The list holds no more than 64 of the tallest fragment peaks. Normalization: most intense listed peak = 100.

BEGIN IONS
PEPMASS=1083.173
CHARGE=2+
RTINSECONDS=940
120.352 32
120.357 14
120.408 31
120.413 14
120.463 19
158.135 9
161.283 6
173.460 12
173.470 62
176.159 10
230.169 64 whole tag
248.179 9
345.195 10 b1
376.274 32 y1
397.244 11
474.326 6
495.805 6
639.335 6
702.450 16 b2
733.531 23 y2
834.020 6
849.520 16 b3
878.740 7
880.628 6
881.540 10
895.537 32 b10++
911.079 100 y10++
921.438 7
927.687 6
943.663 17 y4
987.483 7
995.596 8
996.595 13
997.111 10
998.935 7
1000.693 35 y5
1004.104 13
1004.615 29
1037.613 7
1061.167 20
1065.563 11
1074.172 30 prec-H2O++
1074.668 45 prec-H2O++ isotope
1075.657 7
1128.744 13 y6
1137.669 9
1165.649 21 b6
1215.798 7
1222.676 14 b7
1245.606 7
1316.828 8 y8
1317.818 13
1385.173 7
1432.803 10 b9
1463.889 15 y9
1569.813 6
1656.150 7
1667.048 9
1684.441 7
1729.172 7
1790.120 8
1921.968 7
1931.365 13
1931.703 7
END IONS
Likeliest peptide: (tmt)-DK(tmt)FTSQGPLK(tmt)K(tmt)
ID confidence: very high, 99%
Modifications: a TMT 6/10/11-plex tag on the N-terminus, a TMT 6/10/11-plex tag on K2, a TMT 6/10/11-plex tag on K10 and a TMT 6/10/11-plex tag on K11 | Matched intensity: 48% | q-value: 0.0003 | From protein: Carbon-sulfur lyase-like protein (CTHT_0051380, G0SDD3) | Position in protein: 49-59 | Organism: Chaetomium thermophilum | Stretches of unproven order: T4-S5, P8-L9

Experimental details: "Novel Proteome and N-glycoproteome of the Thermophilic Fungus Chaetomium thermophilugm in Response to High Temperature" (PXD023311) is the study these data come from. Sample organism: Thermochaetoides thermophila. The sample: strain: CGMCC 3.17990; material: mycelium; medium: CCM medium; time: 3 days growth; temperature: 30, 50 and 55 °C mixed in one TMT set; fraction: 7. Digestion of the proteins employed trypsin. Instrument used: Q Exactive Plus. Fragmentation used: HCD.